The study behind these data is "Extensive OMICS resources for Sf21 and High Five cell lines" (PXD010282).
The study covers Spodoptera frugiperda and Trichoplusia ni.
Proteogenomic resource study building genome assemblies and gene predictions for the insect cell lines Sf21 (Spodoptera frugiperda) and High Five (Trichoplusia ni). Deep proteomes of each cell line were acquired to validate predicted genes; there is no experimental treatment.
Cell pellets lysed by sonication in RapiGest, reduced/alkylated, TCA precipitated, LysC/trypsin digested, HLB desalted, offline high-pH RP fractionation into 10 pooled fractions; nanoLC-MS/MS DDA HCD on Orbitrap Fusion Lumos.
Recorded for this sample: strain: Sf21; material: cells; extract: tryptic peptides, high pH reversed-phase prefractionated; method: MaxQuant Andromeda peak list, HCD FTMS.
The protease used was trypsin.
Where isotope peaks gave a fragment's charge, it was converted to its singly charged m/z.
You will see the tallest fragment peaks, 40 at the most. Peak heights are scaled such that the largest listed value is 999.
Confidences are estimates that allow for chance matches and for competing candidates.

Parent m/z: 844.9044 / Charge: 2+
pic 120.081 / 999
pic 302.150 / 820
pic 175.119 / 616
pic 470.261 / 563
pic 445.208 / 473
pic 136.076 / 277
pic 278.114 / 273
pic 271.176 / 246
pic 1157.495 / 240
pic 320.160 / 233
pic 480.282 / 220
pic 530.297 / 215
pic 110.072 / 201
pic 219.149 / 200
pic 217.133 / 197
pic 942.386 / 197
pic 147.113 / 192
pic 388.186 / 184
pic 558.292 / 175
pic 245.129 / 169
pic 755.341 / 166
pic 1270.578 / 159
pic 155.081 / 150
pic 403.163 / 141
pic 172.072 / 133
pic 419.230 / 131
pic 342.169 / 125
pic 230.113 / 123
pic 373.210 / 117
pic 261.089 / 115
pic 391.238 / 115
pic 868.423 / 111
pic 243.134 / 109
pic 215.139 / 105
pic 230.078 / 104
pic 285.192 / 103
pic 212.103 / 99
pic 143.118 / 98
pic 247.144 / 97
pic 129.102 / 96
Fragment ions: F immonium (120.081), b3-H2O (302.150), Y immonium (136.076), y9 (1157.495), b3 (320.160), y4 (480.282), int. FV-CO (219.149), y1 (147.113), y6 (755.341), y10 (1270.578), b2-H2O (155.081), int. IC(+57.02)E (403.163), b4 (419.230), y7 (868.423), int. EI (243.134), int. EI-CO (215.139), int. FV (247.144), y1-H2O (129.102)
Top candidate: ATFVIC(+57.02)EIC(+57.02)DGYIK
Chance of being right: 0.99
Also possible: none in contention
Mods: carbamidomethylation on C6 and carbamidomethylation on C9 | Formula: C75H117N17O23S2 | Calculated monoisotopic mass: 1687.7950 Da | Share of listed intensity explained: 49% | Backbone bonds with an ion: 7 of 13 | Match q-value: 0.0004 | Precursor neutral mass: 1687.794 Da | Order not shown by the fragments: A1-F3, C6-E7, C9-D10, G11-I13